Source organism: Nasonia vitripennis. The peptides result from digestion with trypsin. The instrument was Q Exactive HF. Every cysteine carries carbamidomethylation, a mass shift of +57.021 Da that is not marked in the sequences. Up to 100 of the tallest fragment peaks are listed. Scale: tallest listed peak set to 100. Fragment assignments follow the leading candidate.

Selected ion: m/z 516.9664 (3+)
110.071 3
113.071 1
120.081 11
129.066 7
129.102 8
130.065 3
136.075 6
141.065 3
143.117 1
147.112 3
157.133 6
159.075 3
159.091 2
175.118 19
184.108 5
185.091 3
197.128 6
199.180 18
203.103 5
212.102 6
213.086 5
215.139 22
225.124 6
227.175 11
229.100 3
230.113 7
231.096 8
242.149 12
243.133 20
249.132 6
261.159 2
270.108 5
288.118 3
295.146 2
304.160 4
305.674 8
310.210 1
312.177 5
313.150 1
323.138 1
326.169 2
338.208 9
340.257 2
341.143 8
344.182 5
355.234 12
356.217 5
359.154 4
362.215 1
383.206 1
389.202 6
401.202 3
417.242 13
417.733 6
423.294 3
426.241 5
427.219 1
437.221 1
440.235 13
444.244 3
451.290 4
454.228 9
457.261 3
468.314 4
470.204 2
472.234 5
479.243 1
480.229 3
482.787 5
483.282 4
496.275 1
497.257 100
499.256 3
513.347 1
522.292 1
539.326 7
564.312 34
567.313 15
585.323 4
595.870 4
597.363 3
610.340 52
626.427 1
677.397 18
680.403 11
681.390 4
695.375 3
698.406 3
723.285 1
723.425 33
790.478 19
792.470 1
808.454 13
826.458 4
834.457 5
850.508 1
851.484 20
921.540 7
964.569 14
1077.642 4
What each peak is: 175.12 is y1 +R; 312.18 is y2 +H; 440.24 is y4 +GA; 497.26 is y5 +G; 249.13 is y5^2+; 610.34 is y6 +L; 305.67 is y6^2+; 723.43 is y7 +L; 362.22 is y7^2+; 851.48 is y8 +Q; 426.24 is y8^2+; 964.57 is y9 +L; 482.79 is y9^2+; 1077.64 is y10 +I; 539.33 is y10^2+; 595.87 is y11^2+ +I; 129.07 is b2 +AG; 230.11 is b3 +T; 359.15 is b4 +E; 472.23 is b5 +I; 585.32 is b6 +I; 698.41 is b7 +L; 826.46 is b8 +Q; 480.23 is y5-17; 834.46 is y8-17; 417.73 is y8-17^2+; 212.10 is b3-18; 341.14 is b4-18; 454.23 is b5-18; 567.31 is b6-18; 808.45 is b8-18; 921.54 is b9-18; 444.24 is a5; 141.07 is int GT-18; 159.08 is int GT; 199.18 is int II-28; 203.10 is int TE-28; 213.09 is int TE-18; 215.14 is int EI-28; 225.12 is int EI-18; 227.18 is int II; 231.10 is int TE; 242.15 is int LQ; 243.13 is int EI; 270.11 is int GTE-18; 288.12 is int GTE; 326.17 is int TEI-18; 338.21 is int EII-18; 340.26 is int IIL; 344.18 is int TEI; 355.23 is int ILQ; 356.22 is int EII; 401.20 is int GTEI; 457.26 is int TEII; 468.31 is int IILQ; 110.07 is imm H
Leading candidate: AGTEIILQLLGGAHR, probability 99%
Modified residues: none
Theoretical neutral mass: 1547.8784 Da
Matched intensity: 73%
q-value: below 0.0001
Species: Nasonia vitripennis
Precursor neutral mass: 1547.877 Da